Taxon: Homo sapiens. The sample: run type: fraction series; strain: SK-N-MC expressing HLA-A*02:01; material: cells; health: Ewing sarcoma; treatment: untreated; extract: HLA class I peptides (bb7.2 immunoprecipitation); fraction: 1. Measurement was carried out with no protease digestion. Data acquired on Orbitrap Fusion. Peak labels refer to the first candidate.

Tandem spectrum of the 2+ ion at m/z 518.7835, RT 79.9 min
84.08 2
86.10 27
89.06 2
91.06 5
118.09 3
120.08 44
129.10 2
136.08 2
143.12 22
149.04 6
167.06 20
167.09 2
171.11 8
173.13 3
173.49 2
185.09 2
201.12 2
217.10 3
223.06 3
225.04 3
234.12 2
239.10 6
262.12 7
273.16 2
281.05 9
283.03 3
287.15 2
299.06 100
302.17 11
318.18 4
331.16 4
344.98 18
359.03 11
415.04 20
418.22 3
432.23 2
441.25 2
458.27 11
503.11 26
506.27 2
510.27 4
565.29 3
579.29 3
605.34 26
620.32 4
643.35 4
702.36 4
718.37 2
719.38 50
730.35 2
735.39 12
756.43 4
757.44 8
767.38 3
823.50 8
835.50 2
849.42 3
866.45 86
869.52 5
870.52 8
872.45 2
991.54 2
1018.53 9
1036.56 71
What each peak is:
  86.10 Imm-L/I
  118.09 y1
  120.08 Imm-F
  143.12 a2
  171.11 b2
  185.09 internal PS
  234.12 internal FN-28
  262.12 internal FN
  302.17 y3
  318.18 b3
  418.22 internal NFR
  432.23 b4
  441.25 y4-17
  458.27 y4
  510.27 precursor-17^2+
  565.29 internal FNFR
  579.29 b5
  605.34 y5
  702.36 y6-17
  718.37 b6-17
  719.38 y6
  735.39 b6
  849.42 y7-17
  866.45 y7
  1036.56 precursor
Shortlist:
1) GLFNFRPSV - confident, 99%
Modifications: none
Elemental formula: C49H73N13O12
Explained intensity: 56%
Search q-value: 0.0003
Taxon: Homo sapiens
Measured neutral mass: 1035.552 Da